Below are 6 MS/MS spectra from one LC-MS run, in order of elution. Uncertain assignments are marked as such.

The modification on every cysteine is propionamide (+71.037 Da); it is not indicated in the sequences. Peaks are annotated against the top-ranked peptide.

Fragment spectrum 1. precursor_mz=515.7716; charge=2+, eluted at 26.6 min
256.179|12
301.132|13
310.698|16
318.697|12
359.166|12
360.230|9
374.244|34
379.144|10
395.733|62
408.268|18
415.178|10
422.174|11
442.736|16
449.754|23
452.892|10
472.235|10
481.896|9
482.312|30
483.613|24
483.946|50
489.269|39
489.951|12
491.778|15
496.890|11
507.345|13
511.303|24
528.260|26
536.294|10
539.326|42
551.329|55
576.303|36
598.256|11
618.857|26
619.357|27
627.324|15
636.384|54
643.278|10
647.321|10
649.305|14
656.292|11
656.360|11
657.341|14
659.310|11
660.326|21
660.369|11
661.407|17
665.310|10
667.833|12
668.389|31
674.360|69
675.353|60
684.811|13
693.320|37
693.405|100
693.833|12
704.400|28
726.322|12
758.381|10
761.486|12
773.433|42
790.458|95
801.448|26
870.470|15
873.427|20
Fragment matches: 359.166 (y3-NH3) | 489.269 (y4) | 576.303 (y5) | 704.400 (y6) | 801.448 (y7)
Proposed peptide: NDPKSINSR [0.90]
Mods: none

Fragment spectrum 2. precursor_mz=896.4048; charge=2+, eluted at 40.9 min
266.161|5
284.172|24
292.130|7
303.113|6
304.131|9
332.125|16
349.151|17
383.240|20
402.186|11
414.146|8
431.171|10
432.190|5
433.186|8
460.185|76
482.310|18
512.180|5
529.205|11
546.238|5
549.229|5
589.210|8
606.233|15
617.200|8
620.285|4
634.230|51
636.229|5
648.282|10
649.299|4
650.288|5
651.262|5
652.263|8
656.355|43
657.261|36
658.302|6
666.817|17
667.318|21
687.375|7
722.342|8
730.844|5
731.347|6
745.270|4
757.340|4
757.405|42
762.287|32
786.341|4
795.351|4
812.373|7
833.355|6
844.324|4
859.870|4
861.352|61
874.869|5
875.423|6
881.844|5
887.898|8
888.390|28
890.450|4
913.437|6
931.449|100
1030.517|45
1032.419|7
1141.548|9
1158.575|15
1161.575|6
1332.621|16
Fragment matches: 266.161 (y2-H2O) | 284.172 (y2) | 292.130 (int(YQ)) | 303.113 (int(QC)) | 304.131 (a3) | 332.125 (b3) | 349.151 (int(GYQ)) | 383.240 (y3) | 431.171 (int(QCQ)) | 432.190 (a4) | 460.185 (b4) | 482.310 (y4) | 606.233 (a5) | 617.200 (b5-NH3) | 634.230 (b5) | 656.355 (y5) | 658.302 (y10-NH3^2+) | 666.817 (y10^2+) | 667.318 (y10^2+ iso1) | 730.844 (y11^2+) | 731.347 (y11^2+ iso1) | 757.405 (y6) | 762.287 (b6) | 812.373 (y12^2+) | 833.355 (a7) | 844.324 (b7-NH3) | 861.352 (b7) | 913.437 (y7-H2O) | 931.449 (y7) | 1030.517 (y8) | 1141.548 (y9-NH3) | 1158.575 (y9) | 1332.621 (y10)
Proposed peptide: (-17.03)-QGYQCQVCTCVVHK [0.99]
Mods: cyclisation to pyroglutamate on the N-terminus

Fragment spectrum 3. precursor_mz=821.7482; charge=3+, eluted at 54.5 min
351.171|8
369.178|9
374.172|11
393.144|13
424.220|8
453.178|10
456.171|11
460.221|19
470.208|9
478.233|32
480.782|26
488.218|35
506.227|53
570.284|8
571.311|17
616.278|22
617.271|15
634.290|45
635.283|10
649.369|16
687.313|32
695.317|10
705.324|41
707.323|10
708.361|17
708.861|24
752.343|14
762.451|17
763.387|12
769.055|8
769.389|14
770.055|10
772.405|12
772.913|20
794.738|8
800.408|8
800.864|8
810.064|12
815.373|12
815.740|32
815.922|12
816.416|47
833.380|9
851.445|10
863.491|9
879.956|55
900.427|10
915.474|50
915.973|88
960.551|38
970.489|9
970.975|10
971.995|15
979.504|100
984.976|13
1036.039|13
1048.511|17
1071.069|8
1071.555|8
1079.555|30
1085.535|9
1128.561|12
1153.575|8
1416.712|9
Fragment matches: 393.144 (b4) | 456.171 (int(PDEN)) | 478.233 (a5) | 480.782 (y8^2+) | 488.218 (b5-H2O) | 506.227 (b5) | 570.284 (b6-CH4SO) | 616.278 (b6-H2O) | 617.271 (b6-NH3) | 634.290 (b6) | 649.369 (y5) | 687.313 (b7-H2O) | 695.317 (b14^2+) | 705.324 (b7) | 708.361 (y12^2+) | 708.861 (y12^2+ iso1) | 752.343 (b15^2+) | 762.451 (y6) | 769.055 (y21^3+) | 769.389 (b9-CH4SO) | 772.405 (y13^2+) | 772.913 (y13^2+ iso1) | 800.408 (parent-CH4SO^3+) | 800.864 (b16^2+) | 815.373 (b9-H2O) | 815.740 (parent-H2O^3+) | 815.922 (y14^2+) | 833.380 (b9) | 851.445 (y15^2+) | 863.491 (y7) | 879.956 (y16^2+) | 915.474 (y17^2+) | 915.973 (y17^2+ iso1) | 960.551 (y8) | 970.489 (y18-H2O^2+) | 970.975 (y18-NH3^2+) | 979.504 (y18^2+) | 1036.039 (y19^2+) | 1048.511 (b11) | 1079.555 (y20^2+) | 1085.535 (b21^2+)
Proposed peptide: GTM(+15.99)SLQAGASKPDENPTINLQFK [0.99]
Mods: oxidation on M3 | Protein's organism: Homo sapiens

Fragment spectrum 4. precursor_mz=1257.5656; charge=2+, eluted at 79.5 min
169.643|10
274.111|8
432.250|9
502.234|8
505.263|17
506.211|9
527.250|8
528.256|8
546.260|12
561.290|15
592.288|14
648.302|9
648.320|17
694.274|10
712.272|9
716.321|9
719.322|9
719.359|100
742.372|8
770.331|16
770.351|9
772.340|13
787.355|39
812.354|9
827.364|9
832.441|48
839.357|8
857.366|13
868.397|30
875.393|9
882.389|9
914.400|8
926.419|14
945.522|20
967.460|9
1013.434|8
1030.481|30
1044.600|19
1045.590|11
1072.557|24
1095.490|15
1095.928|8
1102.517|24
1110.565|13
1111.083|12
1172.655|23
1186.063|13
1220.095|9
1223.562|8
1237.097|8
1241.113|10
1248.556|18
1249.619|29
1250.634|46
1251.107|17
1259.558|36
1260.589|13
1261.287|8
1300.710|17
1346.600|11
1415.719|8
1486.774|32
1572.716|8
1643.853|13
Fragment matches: 506.211 (b4-H2O) | 694.274 (b6-H2O) | 712.272 (b6) | 868.397 (y7) | 882.389 (b8) | 967.460 (y17^2+) | 1095.490 (b10) | 1248.556 (parent-H2O^2+)
Proposed peptide: SYSWGMAVNVYSTSITQETM(+15.99)SR [0.60]

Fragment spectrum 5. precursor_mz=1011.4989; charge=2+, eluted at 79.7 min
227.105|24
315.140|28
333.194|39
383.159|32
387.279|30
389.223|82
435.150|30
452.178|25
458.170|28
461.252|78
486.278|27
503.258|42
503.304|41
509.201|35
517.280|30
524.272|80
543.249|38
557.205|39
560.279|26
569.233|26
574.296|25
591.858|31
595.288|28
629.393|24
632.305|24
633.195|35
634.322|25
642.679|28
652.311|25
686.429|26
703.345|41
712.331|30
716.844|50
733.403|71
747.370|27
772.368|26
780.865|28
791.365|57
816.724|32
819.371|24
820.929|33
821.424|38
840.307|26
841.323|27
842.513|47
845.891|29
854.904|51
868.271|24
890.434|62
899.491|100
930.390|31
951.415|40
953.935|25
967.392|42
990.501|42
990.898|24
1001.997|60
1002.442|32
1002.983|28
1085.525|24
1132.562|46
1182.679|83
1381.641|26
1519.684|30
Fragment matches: 383.159 (b4) | 557.205 (b5) | 629.393 (y5) | 686.429 (y6) | 733.403 (y15^2+) | 840.307 (b8) | 842.513 (y8) | 1002.983 (parent-NH3^2+) | 1182.679 (y12)
Proposed peptide: (-17.03)-QAAECGPEPGVSGVGELIVR [0.90]
Mods: cyclisation to pyroglutamate on the N-terminus | Protein's organism: Homo sapiens

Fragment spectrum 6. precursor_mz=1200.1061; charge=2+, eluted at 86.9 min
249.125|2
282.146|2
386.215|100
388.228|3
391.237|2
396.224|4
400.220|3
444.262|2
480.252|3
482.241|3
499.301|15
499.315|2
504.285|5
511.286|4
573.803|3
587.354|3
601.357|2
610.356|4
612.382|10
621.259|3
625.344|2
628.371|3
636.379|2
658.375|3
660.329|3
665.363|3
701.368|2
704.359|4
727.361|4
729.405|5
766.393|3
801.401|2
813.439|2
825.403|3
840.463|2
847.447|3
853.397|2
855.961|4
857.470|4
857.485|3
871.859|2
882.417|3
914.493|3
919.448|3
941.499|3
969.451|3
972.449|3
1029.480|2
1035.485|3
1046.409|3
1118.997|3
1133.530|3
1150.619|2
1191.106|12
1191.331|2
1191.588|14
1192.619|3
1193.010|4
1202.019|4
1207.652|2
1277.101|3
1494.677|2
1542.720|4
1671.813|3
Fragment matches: 386.215 (y3) | 396.224 (b4-H2O) | 400.220 (int(LTQG)) | 499.301 (y4) | 610.356 (b6-H2O) | 612.382 (y5) | 628.371 (b6) | 729.405 (b7) | 840.463 (b8-NH3) | 857.470 (b8) | 914.493 (b9) | 941.499 (y8) | 1191.106 (parent-H2O^2+) | 1191.588 (parent-NH3^2+) | 1542.720 (y13)
Proposed peptide: QATLTLTQGPSCWDDVLIPNR [0.90]
Mods: only the fixed ones | Protein's organism: Homo sapiens

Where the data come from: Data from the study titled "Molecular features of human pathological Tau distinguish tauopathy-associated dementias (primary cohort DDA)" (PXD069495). Species: Homo sapiens. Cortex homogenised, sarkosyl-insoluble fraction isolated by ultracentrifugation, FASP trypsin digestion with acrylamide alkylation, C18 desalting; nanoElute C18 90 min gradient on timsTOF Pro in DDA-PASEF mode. The sample: material: cerebral cortex; clinical group: chronic traumatic encephalopathy; extract: sarkosyl-insoluble fraction. Protein cleavage by trypsin. Note that the instrument was timsTOF Pro.